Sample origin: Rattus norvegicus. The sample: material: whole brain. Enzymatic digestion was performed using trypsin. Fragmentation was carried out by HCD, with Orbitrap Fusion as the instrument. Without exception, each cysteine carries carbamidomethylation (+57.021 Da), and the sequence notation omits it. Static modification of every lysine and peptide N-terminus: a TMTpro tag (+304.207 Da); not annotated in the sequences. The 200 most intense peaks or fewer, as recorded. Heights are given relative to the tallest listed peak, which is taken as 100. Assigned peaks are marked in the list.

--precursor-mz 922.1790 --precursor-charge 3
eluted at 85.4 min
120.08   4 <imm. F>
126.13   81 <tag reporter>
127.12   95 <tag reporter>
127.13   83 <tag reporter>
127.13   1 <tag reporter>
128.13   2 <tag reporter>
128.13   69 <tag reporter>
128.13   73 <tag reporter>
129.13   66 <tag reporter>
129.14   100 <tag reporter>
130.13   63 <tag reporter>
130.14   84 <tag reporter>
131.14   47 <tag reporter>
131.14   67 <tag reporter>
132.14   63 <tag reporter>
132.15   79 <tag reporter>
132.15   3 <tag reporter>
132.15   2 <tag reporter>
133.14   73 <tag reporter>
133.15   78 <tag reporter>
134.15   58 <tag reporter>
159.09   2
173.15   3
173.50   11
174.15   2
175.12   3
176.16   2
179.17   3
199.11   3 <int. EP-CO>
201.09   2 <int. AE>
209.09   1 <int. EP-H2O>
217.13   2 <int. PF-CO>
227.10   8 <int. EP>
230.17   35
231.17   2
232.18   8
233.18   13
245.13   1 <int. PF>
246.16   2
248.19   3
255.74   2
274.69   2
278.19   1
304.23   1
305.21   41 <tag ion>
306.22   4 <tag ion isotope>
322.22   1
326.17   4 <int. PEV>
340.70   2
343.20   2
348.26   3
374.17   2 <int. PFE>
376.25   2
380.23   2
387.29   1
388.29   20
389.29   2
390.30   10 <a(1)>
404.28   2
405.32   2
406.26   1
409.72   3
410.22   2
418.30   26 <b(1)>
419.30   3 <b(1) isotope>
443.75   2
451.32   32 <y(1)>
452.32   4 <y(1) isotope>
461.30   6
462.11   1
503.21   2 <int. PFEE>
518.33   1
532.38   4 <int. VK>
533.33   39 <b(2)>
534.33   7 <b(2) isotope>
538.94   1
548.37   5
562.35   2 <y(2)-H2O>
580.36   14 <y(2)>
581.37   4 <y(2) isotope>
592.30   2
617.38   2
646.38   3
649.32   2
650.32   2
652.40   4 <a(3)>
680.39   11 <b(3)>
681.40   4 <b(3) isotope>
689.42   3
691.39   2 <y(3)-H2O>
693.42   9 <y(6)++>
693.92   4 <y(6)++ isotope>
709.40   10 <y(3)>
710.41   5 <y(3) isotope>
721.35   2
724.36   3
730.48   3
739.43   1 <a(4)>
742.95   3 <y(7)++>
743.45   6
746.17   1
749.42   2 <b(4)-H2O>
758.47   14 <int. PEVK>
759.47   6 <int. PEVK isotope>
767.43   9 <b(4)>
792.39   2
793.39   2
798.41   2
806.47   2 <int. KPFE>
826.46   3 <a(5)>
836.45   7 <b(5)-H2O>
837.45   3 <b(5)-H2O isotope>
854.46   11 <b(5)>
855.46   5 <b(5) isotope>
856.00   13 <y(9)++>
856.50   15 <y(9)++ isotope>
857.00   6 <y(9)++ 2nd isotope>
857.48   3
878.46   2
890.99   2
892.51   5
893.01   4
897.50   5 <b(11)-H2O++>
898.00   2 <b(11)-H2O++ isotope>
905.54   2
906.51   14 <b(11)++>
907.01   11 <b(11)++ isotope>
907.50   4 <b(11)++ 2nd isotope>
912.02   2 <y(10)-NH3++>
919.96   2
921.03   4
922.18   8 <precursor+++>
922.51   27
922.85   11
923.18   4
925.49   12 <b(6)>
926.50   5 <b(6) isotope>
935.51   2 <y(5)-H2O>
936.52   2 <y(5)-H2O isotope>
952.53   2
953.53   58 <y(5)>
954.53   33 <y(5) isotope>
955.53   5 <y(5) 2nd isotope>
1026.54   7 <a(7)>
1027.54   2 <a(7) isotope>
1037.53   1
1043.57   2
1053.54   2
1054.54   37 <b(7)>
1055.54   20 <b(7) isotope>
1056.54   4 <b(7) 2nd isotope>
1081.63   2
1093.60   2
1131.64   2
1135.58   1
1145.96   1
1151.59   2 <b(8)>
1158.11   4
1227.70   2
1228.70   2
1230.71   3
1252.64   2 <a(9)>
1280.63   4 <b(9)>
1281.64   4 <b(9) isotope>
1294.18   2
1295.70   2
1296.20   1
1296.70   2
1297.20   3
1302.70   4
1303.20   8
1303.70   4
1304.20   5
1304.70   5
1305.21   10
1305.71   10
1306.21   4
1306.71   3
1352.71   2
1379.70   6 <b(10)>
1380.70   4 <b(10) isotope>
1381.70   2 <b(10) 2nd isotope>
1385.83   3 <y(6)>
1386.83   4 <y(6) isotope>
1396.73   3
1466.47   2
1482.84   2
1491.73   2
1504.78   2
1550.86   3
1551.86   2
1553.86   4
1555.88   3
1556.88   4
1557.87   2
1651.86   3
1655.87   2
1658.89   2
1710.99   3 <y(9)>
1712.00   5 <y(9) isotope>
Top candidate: LDFSSAEPEVKPFEEK
Match confidence: 99%
Modifications: only the fixed ones
Monoisotopic mass: 2763.5152 Da
Bond coverage: 14 of 15
Protein match: Dedicator of cytokinesis 9 (Dock9, F1LSM8)
Organism: Rattus norvegicus
Observed mass: 2763.515 Da
Residues the ladder does not order: P12-F13